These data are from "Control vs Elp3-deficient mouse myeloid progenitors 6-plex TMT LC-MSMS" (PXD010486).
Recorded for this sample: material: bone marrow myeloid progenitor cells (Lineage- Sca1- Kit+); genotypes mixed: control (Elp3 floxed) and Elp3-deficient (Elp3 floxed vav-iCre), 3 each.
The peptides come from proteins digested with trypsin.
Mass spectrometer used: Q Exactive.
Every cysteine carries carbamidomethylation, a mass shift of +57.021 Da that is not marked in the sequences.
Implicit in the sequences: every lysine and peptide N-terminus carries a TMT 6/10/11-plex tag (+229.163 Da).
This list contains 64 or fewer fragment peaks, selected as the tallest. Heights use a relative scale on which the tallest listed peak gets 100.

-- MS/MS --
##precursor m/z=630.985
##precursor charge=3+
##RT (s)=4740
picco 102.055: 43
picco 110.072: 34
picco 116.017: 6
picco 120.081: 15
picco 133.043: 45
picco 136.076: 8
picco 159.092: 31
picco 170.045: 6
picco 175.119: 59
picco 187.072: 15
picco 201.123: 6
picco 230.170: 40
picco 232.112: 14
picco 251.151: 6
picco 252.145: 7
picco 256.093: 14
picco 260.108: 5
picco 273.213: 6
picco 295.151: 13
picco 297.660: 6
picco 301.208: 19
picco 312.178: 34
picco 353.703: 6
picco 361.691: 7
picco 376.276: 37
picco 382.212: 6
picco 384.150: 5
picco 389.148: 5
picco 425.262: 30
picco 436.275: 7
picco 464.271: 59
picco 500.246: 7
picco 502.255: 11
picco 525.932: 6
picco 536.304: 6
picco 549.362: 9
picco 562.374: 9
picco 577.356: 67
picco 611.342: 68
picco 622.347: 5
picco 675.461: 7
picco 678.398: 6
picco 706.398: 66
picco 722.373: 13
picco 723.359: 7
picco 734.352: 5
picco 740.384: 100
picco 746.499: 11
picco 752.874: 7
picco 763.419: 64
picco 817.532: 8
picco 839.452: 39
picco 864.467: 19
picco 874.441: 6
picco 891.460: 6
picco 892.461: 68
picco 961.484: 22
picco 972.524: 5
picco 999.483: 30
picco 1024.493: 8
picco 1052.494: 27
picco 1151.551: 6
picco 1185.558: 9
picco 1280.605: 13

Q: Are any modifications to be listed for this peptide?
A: None.

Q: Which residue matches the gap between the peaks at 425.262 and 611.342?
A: Here the gap is 186.080, a match for tryptophan (W) with its residue mass of 186.079.

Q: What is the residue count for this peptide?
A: 13 residues long.

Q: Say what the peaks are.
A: 175.12 is y1 | 312.18 is y2 | 425.26 is y3 | 611.34 is y4 | 740.38 is y5 | 839.45 is y6 | 999.48 is y7 | 500.25 is y7++ | 1185.56 is y9 | 301.21 is b1 | 464.27 is b2 | 577.36 is b3 | 706.40 is b4 | 763.42 is b5 | 892.46 is b6 | 1052.49 is b7 | 1151.55 is b8 | 1280.61 is b9 | 295.15 is y2-NH3 | 297.66 is y4-NH3++ | 722.37 is y5-H2O | 723.36 is y5-NH3 | 361.69 is y5-H2O++ | 273.21 is a1 | 436.28 is a2 | 549.36 is a3 | 678.40 is a4 | 864.47 is a6 | 1024.49 is a7 | 187.07 is int. EG | 232.11 is int. CV-CO | 251.15 is int. LH | 260.11 is int. CV | 389.15 is int. ECV | 102.06 is imm. E | 110.07 is imm. H | 133.04 is imm. C(cam) | 136.08 is imm. Y | 159.09 is imm. W | 230.17 is whole tag

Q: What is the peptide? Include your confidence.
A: AYLEGECVEWLHR, probability 0.99

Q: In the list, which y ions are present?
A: y1, y2, y3, y4, y5, y6, y7 and y9.

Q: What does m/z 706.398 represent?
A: mz=706.398; ion=b4; description=the first 4 residues (AYLE), charge 1+

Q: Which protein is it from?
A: H-2 class I histocompatibility antigen, D-B alpha chain (H2-D1, P01899), residues 182 to 194 (shared; other genes: 6).

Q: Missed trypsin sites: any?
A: None.